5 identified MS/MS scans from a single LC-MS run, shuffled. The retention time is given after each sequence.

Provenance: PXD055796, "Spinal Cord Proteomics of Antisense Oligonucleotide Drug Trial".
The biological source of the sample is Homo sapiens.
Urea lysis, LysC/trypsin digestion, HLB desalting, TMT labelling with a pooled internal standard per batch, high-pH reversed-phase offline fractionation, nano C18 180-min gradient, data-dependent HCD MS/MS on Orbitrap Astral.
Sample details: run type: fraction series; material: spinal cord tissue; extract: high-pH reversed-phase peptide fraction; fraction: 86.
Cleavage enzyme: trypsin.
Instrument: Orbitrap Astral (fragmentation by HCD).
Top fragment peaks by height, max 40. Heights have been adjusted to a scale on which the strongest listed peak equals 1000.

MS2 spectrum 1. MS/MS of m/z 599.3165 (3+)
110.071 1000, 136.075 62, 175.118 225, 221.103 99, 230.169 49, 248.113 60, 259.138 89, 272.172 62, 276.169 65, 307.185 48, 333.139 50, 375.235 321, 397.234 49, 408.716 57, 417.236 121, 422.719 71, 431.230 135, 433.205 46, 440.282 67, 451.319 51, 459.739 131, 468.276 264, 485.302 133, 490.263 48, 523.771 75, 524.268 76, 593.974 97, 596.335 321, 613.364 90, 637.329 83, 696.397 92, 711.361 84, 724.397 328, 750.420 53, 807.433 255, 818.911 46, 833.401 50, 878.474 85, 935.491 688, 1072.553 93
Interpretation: [TMTpro]-YQQHGAGLFDVTR [very high]
Interpreted peaks:
- 175.118: y1
- 276.169: y2
- 375.235: y3
- 490.263: y4
- 637.329: y5
- 750.420: y6
- 807.433: y7
- 878.474: y8
- 935.491: y9
- 1072.553: y10
- 468.276: b1
- 596.335: b2
- 724.397: b3
- 431.230: b4²⁺
- 459.739: b5²⁺
- 523.771: b7²⁺
- 711.361: b10²⁺
- 259.138: y2-NH3
- 422.719: b4-NH3²⁺
- 440.282: a1
- 696.397: a3
- 433.205: internal GLFD
- 110.071: immonium H
- 136.075: immonium Y
- 524.268: b7²⁺+i
RT: 4.3 min

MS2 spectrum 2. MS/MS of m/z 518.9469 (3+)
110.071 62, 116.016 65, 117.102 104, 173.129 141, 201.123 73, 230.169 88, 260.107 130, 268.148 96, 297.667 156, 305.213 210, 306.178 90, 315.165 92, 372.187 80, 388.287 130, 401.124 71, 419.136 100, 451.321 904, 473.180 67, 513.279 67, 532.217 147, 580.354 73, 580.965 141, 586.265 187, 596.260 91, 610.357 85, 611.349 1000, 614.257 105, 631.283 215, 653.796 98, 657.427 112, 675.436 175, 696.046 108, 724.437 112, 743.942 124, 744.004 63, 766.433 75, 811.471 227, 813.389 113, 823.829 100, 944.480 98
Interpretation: VC[Carbamidomethyl]GSNLLSIC[Carbamidomethyl]K[TMTpro] [very high]
Interpreted peaks:
- 451.321: y1
- 611.349: y2
- 306.178: y2²⁺
- 724.437: y3
- 811.471: y4
- 260.107: b2
- 631.283: b6
- 944.480: b9
- 297.667: y2-NH3²⁺
- 614.257: b6-NH3
- 813.389: b8-H2O
- 513.279: precursor-NH3³⁺
- 173.129: internal LS-CO
- 201.123: internal LS
- 315.165: internal SNL
- 372.187: internal GSNL
- 419.136: internal C[Carbamidomethyl]GSN
- 305.213: whole tag
RT: 6.4 min

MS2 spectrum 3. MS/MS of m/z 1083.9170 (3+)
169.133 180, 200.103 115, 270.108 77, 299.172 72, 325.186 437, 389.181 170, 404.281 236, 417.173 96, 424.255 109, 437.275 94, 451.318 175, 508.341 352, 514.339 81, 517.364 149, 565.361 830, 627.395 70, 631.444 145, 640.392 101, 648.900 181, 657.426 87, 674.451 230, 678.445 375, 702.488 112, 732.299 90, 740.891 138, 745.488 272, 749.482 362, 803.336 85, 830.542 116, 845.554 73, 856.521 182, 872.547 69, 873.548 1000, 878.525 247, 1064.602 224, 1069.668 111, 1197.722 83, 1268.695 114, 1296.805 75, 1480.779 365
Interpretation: [TMTpro]-VLR[Deamidated]AQPVQVAEGSEPDGFWEALGGK[TMTpro] [high]
Interpreted peaks:
- 451.318: y1
- 508.341: y2
- 565.361: y3
- 678.445: y4
- 749.482: y5
- 878.525: y6
- 1064.602: y7
- 1268.695: y9
- 1480.779: y11
- 740.891: y11²⁺
- 404.281: b1
- 517.364: b2
- 674.451: b3
- 745.488: b4
- 873.548: b5
- 437.275: b5²⁺
- 1069.668: b7
- 1197.722: b8
- 1296.805: b9
- 648.900: b9²⁺
- 657.426: b3-NH3
- 856.521: b5-NH3
- 640.392: b9-NH3²⁺
- 845.554: a5
- 200.103: internal AQ
- 270.108: internal PDG
- 299.172: internal QVA
- 325.186: internal QPV
- 417.173: internal PDGF
- 424.255: internal PVQV
- 732.299: internal PDGFWE
RT: 14.1 min

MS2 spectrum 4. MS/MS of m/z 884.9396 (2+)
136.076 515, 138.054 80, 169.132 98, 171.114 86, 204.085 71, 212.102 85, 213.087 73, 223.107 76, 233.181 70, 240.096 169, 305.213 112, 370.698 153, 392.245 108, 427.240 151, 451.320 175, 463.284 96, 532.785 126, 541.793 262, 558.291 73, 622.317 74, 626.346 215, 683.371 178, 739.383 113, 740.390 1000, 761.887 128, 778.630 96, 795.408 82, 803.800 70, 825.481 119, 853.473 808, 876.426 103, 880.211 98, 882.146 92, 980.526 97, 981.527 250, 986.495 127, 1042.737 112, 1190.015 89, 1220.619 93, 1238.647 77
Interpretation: [TMTpro]-SAYGGLQTSSYLMS [very high]
Interpreted peaks:
- 392.245: b1
- 463.284: b2
- 626.346: b3
- 683.371: b4
- 740.390: b5
- 853.473: b6
- 981.527: b7
- 825.481: a6
- 876.426: precursor-NH3²⁺
- 171.114: internal GL
- 136.076: immonium Y
- 305.213: whole tag
RT: 9.5 min

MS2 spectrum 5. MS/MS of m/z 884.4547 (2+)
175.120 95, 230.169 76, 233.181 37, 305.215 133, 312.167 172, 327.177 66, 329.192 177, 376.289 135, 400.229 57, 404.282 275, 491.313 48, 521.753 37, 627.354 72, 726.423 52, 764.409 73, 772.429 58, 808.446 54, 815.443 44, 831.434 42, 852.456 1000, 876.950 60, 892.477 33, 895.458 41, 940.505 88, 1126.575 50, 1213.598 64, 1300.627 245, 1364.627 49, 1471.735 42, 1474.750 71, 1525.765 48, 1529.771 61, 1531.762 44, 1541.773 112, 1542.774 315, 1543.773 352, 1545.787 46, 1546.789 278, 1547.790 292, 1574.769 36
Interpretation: [TMTpro]-VSSGEMM[Oxidation]VGGLAPGR [high]; [TMTpro]-VSSGEM[Oxidation]MVGGLAPGR [very low]
Too few site-determining ions to place the modification firmly.
Interpreted peaks (best match):
- 175.120: y1
- 329.192: y3
- 400.229: y4
- 627.354: y7
- 726.423: y8
- 1364.627: y14
- 404.282: b1
- 491.313: b2
- 764.409: b5
- 312.167: y3-NH3
- 940.505: y10-CH4SO
- 1213.598: y13-CH4SO
- 1300.627: y14-CH4SO
- 376.289: a1
- 852.456: precursor-CH4SO²⁺
- 305.215: whole tag
RT: 5.3 min